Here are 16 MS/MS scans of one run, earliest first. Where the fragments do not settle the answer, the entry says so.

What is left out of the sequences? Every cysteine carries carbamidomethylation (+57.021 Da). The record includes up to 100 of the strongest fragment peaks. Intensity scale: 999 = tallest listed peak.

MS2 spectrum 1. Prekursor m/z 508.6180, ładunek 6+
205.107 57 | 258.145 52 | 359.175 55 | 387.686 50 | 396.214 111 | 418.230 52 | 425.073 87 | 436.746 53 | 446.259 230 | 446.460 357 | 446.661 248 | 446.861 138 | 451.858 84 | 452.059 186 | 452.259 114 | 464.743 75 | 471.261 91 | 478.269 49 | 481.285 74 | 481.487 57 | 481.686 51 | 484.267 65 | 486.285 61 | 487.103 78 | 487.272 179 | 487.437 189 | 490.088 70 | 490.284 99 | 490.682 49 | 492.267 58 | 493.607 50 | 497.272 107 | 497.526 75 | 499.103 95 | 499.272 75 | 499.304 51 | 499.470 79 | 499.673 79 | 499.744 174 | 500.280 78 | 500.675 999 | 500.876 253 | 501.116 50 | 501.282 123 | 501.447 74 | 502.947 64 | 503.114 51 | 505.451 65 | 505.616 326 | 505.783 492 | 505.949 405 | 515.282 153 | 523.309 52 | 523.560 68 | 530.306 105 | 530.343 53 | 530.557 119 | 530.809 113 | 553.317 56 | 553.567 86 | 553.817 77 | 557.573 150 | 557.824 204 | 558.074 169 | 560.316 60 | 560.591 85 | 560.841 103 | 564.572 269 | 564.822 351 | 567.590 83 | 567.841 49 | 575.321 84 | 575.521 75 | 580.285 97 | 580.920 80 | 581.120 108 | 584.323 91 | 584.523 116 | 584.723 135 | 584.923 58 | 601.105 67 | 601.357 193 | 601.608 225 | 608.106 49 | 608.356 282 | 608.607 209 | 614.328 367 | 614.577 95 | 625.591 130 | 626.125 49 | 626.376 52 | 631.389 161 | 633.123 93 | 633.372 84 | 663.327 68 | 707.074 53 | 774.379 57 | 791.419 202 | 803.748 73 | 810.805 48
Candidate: no peptide assigned

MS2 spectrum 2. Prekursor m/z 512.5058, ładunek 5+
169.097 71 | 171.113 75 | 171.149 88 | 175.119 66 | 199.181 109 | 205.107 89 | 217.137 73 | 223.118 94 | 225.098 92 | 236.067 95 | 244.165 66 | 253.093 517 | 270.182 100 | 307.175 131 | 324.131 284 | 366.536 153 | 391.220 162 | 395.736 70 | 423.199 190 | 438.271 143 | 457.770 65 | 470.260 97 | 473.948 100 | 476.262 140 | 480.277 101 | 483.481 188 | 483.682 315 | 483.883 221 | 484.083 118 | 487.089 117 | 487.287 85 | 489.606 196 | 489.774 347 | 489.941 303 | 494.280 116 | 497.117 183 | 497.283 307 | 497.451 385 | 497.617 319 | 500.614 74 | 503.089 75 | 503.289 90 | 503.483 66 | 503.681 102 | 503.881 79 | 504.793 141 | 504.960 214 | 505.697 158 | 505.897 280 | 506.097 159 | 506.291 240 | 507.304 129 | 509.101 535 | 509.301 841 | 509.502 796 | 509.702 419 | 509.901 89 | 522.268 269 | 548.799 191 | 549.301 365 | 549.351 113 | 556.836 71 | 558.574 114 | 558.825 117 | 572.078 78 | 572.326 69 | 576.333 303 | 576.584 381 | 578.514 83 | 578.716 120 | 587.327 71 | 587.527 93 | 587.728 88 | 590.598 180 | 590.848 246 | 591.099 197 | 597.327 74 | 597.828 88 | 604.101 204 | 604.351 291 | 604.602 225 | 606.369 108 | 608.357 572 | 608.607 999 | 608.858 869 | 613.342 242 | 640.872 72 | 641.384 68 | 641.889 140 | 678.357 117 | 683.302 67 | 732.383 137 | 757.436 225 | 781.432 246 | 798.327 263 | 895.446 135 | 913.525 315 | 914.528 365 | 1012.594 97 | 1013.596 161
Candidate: not identified
Seems to contain ions of: DHAVVVGVYRPPPK, 3+, precursor 511.96. Ions: y2 244.165, b2 253.093, b3 324.131, b4 423.199, y4 438.271, b5 522.268, b7 678.357, y6 757.436, y8 913.525, y9 1012.594

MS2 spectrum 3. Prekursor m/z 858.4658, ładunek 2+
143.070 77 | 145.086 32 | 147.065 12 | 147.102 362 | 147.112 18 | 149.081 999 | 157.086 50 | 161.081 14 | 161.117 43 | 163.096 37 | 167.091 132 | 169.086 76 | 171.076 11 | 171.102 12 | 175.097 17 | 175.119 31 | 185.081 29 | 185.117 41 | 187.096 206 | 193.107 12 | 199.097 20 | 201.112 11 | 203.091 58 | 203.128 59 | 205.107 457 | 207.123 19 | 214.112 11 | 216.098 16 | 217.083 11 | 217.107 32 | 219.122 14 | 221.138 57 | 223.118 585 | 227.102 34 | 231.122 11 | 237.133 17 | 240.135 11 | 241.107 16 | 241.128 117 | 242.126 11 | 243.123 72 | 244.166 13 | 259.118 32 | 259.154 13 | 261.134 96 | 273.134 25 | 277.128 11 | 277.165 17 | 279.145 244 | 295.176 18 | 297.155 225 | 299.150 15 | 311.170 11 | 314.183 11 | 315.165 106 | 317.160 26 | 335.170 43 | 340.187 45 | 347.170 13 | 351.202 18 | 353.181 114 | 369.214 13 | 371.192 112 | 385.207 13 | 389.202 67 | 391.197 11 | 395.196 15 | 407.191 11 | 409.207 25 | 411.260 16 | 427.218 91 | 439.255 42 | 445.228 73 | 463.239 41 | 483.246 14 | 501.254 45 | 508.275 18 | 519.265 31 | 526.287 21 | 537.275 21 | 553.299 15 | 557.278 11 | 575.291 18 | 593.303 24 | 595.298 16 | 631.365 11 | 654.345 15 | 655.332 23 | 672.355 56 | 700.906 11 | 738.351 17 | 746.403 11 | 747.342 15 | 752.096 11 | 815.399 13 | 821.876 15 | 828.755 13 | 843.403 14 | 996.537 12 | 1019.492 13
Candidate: unknown

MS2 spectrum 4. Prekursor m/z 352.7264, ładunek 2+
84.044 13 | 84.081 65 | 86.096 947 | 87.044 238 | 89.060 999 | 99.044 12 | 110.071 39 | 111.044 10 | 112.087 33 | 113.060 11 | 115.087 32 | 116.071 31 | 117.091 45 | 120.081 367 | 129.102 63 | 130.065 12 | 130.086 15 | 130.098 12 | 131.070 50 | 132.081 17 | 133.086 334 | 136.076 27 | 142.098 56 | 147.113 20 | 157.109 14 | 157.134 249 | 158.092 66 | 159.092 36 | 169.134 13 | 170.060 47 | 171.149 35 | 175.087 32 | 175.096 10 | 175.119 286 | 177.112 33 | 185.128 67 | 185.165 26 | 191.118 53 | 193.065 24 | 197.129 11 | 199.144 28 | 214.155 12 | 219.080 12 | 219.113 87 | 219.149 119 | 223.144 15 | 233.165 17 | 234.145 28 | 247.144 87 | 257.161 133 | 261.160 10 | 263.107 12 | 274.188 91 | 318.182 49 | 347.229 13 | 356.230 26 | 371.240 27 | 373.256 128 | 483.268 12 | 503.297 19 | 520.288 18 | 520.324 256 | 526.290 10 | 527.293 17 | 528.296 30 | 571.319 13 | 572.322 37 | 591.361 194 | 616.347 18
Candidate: no peptide assigned

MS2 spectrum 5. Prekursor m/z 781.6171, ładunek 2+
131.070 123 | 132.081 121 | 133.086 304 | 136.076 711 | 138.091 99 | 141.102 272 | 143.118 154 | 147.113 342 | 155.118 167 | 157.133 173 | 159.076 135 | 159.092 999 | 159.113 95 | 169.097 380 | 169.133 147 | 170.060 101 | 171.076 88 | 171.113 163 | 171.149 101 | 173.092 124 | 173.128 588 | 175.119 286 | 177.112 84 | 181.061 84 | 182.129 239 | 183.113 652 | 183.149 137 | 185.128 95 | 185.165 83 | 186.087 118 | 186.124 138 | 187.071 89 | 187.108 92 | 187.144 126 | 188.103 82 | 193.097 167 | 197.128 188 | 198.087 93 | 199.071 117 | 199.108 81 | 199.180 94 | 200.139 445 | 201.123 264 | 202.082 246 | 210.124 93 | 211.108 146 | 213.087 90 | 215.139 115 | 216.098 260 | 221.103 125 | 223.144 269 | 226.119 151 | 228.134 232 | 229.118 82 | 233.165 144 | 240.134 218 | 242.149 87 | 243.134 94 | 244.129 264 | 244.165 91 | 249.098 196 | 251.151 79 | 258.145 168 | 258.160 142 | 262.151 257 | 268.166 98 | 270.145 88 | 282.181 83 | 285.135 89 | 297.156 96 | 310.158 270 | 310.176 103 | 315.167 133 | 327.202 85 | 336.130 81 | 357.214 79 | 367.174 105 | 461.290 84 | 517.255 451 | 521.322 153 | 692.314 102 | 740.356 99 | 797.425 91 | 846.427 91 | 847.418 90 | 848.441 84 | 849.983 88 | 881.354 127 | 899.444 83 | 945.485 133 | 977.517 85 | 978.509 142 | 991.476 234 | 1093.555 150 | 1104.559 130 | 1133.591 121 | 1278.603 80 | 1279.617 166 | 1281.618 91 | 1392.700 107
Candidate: unknown

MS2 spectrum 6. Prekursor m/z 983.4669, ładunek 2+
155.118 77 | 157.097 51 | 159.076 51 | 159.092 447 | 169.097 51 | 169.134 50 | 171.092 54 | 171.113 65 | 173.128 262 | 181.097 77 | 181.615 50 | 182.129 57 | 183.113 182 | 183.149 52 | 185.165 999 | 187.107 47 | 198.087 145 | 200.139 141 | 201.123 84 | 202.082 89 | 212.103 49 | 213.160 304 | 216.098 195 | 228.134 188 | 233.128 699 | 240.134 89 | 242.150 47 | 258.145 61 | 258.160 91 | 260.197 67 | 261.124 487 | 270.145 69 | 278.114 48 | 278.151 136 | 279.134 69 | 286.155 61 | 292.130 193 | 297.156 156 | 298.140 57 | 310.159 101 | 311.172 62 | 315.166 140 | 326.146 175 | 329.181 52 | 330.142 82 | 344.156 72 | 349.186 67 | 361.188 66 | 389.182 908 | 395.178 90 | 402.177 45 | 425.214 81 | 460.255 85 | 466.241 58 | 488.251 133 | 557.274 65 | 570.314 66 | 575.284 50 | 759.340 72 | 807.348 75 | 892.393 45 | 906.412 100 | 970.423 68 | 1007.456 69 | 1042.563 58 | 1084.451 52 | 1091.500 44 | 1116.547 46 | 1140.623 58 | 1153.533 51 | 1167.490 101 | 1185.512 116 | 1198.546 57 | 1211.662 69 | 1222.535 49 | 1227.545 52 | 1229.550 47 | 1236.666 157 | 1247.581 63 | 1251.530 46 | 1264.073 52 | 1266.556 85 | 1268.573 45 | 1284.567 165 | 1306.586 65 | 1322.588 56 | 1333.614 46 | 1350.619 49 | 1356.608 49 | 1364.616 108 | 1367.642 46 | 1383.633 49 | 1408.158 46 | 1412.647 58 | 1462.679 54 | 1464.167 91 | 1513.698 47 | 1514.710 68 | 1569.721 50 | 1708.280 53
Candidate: unknown

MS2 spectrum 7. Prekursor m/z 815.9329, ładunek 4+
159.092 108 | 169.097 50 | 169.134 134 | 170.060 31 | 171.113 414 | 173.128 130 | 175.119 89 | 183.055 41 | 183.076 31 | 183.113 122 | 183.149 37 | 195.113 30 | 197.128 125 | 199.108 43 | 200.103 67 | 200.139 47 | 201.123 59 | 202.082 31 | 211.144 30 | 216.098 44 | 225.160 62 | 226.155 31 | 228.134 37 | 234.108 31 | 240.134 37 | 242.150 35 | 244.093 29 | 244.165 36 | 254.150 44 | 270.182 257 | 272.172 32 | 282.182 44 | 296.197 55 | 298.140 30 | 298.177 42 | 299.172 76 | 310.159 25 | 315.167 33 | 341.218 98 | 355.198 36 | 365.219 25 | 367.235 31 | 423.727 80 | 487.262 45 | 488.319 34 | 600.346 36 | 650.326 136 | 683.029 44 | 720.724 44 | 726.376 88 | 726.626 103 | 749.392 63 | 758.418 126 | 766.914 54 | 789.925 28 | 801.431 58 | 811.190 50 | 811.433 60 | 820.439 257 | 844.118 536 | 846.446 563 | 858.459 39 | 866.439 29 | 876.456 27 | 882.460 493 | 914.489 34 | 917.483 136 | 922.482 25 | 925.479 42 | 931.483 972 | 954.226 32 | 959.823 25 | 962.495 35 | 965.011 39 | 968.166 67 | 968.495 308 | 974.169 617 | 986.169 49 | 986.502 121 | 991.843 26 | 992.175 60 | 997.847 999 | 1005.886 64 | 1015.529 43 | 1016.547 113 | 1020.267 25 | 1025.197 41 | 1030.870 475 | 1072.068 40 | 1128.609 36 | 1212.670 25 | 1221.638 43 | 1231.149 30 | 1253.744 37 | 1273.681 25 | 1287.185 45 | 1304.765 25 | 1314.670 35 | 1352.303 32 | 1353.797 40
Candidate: AVVAQFDAGELITQREMVSQRVSQELTVR (fairly confident, 85%); none of these (doubtful, 15%)
Calculated mass: 3259.6983 Da; Backbone bonds with an ion: 14 of 28; Stretches of unproven order: A1-V2, T13-E16, M17-E25, L26-V28
Ion assignments:
y26^3: 997.847
y24^3: 931.483
y25^3: 974.169
y22^3: 844.118
y23^3: 882.460
y27^3: 1030.870
b2: 171.113
b3: 270.182
y21^3: 820.439
TV-CO internal: 173.128
y19^3: 758.418
TV-H2O internal: 183.113
b4: 341.218
y1: 175.119
VAQ internal: 299.172
AQ internal: 200.103
precursor-H2O^4: 811.433
TV internal: 201.123
y20^3: 801.431
y13^2: 766.914
y17^3: 683.029
SQ internal: 216.098
y18^3: 720.724
y17-NH3^2: 1015.529
y21-NH3^2: 1221.638
y18-NH3^2: 1072.068
y19-NH3^2: 1128.609
y23-NH3^2: 1314.670
y4: 488.319
y8-NH3: 914.489
VSQ internal: 315.167
DAG internal: 244.093

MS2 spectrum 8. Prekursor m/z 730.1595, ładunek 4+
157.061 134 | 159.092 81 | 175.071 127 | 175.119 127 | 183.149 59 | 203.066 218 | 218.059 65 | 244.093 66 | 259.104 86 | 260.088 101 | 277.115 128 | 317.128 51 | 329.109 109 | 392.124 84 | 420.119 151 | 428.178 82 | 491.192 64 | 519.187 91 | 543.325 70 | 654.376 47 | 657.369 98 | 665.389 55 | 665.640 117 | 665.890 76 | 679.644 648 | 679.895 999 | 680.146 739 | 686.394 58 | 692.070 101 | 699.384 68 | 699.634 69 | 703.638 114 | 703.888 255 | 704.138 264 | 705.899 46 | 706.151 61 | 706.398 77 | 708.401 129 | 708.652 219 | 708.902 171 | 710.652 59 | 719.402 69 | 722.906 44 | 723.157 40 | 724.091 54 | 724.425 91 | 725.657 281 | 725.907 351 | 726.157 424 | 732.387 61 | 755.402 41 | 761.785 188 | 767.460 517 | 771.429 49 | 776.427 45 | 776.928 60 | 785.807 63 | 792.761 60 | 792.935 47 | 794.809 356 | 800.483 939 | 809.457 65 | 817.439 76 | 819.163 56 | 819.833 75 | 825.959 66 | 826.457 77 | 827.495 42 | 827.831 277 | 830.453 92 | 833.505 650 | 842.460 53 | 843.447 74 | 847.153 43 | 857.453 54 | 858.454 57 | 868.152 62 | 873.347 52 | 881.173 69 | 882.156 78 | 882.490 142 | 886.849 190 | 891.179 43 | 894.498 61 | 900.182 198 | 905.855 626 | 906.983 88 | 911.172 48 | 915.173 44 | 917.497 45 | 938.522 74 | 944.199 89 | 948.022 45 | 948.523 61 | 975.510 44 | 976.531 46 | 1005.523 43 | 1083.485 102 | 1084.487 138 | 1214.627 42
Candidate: SDGCVVLLLQRTSAARRVYASILNVR (tentative, 55%); none of these (tentative, 45%)
Ion assignments:
y24^4 iso1: 679.895
y21^3: 800.483
y24^4 iso2: 680.146
y22^3: 833.505
y24^4: 679.644
y24^3: 905.855
y20^3: 767.460
precursor-NH3^4 iso1: 726.157
precursor-NH3^4: 725.907
precursor-H2O^4: 725.657
y25^4 iso1: 708.652
b2: 203.066
y23^3: 886.849
y25^4 iso2: 708.902
b4: 420.119
b24^3 iso1: 882.490
y25^4: 708.401
a2: 175.071
y1: 175.119
y18^3: 692.070
b3: 260.088
b5: 519.187
y25^3: 944.199
a4: 392.124
b24^3: 882.156
y11-NH3^2 iso1: 665.890
a5: 491.192
y11-NH3^2: 665.389
GCV internal: 317.128
y17^3: 654.376
b25^3: 915.173

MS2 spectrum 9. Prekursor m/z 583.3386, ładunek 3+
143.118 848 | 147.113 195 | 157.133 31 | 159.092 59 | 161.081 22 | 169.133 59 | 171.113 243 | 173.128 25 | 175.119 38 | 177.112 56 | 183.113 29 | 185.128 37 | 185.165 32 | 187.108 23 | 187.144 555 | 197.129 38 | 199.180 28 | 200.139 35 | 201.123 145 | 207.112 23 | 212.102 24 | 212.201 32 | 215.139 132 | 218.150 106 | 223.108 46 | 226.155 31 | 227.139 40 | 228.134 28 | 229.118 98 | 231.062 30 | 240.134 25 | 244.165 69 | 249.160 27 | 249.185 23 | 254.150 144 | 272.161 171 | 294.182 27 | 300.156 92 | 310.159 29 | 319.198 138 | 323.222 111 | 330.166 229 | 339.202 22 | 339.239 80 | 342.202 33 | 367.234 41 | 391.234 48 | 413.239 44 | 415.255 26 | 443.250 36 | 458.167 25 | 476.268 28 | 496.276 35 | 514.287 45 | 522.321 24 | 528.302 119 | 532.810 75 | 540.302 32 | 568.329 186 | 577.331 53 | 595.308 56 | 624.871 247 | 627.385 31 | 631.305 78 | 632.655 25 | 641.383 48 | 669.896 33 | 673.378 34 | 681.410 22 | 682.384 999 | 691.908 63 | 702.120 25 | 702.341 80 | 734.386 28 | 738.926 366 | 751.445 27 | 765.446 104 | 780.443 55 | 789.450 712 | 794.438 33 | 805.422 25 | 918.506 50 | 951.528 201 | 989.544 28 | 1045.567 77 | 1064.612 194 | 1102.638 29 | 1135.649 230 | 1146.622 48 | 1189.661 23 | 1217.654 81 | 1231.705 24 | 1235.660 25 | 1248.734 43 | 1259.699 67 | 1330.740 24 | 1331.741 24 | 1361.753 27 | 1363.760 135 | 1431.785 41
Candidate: none found

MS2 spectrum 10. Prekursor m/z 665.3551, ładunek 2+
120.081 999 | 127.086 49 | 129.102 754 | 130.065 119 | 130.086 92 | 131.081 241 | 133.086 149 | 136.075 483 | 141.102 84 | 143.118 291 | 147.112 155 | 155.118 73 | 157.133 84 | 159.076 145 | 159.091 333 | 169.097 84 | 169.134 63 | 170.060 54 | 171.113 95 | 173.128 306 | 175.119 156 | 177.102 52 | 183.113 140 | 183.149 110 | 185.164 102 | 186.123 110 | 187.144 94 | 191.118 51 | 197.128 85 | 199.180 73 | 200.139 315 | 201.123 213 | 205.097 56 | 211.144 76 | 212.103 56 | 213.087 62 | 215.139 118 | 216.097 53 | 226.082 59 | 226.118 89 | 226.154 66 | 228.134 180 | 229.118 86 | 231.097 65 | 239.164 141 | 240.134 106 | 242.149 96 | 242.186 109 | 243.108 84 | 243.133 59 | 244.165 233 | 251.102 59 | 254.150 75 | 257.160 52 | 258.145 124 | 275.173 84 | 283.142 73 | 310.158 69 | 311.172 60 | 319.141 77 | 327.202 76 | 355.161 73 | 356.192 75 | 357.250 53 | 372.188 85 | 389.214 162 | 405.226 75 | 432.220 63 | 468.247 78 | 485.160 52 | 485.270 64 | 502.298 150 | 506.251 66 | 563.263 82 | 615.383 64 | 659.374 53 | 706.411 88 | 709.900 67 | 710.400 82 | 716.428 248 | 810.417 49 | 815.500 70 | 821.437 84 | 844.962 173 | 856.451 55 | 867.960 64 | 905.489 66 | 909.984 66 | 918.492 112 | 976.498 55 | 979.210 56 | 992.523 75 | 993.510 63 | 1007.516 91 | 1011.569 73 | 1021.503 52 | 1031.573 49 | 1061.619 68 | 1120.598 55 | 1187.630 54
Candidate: none found
Seems to contain ions of: NIVEAAAVRDITEASIWDSYVLPK, 4+, precursor 665.85. Ions: y1 147.112, b2 228.134, y2 244.165, b3 327.202, y3 357.250, y6 706.411, y7 821.437, y8 1007.516, y9 1120.598

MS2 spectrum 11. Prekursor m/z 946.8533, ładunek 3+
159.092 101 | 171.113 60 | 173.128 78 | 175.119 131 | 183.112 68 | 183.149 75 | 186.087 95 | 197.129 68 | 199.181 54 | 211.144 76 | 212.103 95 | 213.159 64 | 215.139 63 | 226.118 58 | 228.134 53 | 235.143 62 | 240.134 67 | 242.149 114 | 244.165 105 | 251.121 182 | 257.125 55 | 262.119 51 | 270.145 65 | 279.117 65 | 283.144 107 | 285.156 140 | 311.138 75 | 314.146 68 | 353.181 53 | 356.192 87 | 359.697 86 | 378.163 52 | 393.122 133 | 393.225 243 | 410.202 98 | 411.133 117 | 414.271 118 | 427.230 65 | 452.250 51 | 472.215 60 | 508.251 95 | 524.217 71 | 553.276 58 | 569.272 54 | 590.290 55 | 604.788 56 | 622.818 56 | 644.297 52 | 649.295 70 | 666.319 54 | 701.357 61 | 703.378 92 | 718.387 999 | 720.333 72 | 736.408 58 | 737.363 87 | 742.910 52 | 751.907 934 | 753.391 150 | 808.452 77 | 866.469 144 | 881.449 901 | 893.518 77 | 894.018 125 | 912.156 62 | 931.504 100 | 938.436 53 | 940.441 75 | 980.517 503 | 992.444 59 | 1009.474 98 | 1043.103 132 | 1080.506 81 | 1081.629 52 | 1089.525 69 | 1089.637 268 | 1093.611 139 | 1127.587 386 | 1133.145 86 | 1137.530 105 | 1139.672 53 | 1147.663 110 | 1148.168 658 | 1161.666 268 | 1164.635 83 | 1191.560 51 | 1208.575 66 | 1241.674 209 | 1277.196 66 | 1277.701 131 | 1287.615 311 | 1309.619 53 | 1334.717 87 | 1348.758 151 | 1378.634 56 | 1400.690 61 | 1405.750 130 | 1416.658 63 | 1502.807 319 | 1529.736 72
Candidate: no confident match

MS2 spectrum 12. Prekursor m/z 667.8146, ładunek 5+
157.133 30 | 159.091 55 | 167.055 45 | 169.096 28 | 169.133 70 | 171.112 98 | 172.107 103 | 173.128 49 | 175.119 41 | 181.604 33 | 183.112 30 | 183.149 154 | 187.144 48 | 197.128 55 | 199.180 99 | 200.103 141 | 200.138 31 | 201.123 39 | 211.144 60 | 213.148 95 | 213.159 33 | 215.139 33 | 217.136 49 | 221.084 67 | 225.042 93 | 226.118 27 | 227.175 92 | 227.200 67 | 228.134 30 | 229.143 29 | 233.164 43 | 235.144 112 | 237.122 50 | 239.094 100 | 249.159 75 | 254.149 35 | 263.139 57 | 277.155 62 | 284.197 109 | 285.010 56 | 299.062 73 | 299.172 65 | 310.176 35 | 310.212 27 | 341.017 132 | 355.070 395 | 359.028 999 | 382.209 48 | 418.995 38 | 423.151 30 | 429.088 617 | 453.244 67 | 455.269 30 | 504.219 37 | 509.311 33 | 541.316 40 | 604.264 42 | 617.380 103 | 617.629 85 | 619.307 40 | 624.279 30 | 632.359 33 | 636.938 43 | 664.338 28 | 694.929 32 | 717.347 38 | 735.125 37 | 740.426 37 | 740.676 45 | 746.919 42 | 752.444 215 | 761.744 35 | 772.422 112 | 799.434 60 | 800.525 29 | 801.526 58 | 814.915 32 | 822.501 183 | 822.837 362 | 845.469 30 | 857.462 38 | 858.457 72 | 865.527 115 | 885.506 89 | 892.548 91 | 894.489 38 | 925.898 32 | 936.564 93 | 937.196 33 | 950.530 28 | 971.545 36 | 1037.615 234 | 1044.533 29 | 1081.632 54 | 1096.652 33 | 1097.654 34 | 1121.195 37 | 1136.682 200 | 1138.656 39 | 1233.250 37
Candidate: no confident match

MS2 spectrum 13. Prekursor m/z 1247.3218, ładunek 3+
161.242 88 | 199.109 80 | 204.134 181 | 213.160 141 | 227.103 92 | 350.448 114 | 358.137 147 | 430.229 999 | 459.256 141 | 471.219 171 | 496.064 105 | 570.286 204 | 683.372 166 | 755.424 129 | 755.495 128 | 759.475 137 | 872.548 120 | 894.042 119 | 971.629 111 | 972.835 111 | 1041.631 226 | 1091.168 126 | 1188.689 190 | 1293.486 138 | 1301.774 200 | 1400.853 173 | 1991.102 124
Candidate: none found

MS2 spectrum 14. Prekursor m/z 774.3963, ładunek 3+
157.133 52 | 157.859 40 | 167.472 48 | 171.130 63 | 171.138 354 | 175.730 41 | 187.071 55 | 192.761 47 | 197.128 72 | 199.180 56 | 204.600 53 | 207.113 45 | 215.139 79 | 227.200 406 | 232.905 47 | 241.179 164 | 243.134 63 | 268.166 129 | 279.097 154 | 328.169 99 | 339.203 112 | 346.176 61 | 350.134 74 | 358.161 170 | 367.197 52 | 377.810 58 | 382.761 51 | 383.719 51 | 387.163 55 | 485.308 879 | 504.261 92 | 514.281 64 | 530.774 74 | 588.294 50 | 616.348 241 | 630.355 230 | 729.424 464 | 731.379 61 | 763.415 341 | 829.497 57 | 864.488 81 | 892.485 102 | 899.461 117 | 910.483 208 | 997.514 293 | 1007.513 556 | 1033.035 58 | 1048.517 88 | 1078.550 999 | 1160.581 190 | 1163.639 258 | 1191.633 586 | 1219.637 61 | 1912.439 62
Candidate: ITMLSQGVSMLYSFFMPK(ac)AK (fairly confident, 95%)
Calculated mass: 2320.1670 Da; Backbone bonds with an ion: 10 of 19; Stretches of unproven order: I1-T2, L4-G7, V8-M10, P17-K20
Ion assignments:
y4: 485.308
y6: 763.415
y8: 997.514
y5: 616.348
y7: 910.483
y9: 1160.581
b9-H2O: 899.461
PK(ac)A internal: 339.203
b3-H2O: 328.169
b10: 1048.517
b2: 215.139
b2-H2O: 197.128
b7: 731.379
b3: 346.176

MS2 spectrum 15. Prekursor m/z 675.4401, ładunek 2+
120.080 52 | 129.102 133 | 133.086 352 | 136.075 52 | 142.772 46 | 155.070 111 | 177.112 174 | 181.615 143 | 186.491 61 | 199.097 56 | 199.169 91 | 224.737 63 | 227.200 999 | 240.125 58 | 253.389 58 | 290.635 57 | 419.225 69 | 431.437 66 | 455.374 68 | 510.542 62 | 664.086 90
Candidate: unidentified

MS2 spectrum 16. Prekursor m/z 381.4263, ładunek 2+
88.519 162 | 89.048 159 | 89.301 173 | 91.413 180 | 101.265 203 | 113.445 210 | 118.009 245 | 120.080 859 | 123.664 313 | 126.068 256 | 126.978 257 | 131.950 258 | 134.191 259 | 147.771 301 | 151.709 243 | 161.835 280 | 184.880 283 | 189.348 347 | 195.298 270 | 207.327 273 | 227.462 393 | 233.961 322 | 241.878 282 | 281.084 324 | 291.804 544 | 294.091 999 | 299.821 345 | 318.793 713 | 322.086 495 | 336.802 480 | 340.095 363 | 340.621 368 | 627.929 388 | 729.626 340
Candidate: no peptide assigned

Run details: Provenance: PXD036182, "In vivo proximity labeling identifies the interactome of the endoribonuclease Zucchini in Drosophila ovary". Species sampled: Drosophila melanogaster. Experimental condition: material: ovary; genotype: transgenic Zucchini-TurboID; treatment: bait: Zucchini-TurboID; extract: streptavidin-enriched biotinylated peptides. Protease for the digest: trypsin. Tandem mass spectra were obtained on Orbitrap Eclipse by means of HCD fragmentation.